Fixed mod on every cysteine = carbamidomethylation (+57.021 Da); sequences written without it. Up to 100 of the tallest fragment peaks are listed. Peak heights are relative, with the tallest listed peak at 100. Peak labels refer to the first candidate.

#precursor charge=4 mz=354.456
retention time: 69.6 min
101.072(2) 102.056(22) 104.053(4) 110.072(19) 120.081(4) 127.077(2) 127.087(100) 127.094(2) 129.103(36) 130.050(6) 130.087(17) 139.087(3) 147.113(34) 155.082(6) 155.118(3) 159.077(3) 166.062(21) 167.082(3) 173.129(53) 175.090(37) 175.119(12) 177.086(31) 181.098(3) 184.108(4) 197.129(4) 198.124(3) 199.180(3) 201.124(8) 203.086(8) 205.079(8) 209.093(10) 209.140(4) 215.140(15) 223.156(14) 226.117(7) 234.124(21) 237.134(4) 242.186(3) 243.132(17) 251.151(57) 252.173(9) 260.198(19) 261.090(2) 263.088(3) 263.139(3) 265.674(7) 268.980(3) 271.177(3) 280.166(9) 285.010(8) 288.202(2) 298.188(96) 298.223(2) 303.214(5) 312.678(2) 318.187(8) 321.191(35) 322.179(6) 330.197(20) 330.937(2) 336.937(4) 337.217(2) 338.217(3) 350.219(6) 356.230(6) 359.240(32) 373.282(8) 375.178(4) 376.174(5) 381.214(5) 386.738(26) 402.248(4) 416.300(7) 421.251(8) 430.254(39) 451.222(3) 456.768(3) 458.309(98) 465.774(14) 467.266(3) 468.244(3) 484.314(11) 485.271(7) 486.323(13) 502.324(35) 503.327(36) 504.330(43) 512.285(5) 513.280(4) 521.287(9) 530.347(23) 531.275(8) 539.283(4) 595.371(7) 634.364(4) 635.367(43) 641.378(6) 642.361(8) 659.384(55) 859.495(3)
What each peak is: 147.113 is y1, 303.214 is y2, 416.300 is y3, 530.347 is y4, 265.674 is y4^2, 659.384 is y5, 330.197 is y5^2, 386.738 is y6^2, 859.495 is y7, 430.254 is y7^2, 465.774 is y8^2, 356.230 is b3, 485.271 is b4, 322.179 is b6^2, 129.103 is y1-H2O, 130.087 is y1-NH3, 641.378 is y5-H2O, 642.361 is y5-NH3, 321.191 is y5-H2O^2, 421.251 is y7-H2O^2, 456.768 is y8-H2O^2, 521.287 is y9-H2O^2, 226.117 is b2-NH3, 338.217 is b3-H2O, 467.266 is b4-H2O, 468.244 is b4-NH3, 539.283 is b5-NH3, 513.280 is internal ENLR, 102.056 is Imm-E
Possible identities:
* NKLEASIENLRK: very strong, 99%
Modified residues: none
Calculated monoisotopic mass: 1413.7940 Da
Bonds covered: 9 of 11
Taxon: Mus musculus
Order taken from the database: N1-L3

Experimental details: The sample material stems from Mus musculus. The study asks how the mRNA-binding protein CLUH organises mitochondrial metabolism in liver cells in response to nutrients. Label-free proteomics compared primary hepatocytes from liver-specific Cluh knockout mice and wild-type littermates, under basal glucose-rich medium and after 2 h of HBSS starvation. Sample details: material: primary hepatocytes; genotype: liver-specific Cluh knockout. The digestion used trypsin. The measurements used Q Exactive as the mass spectrometer and HCD for fragmentation.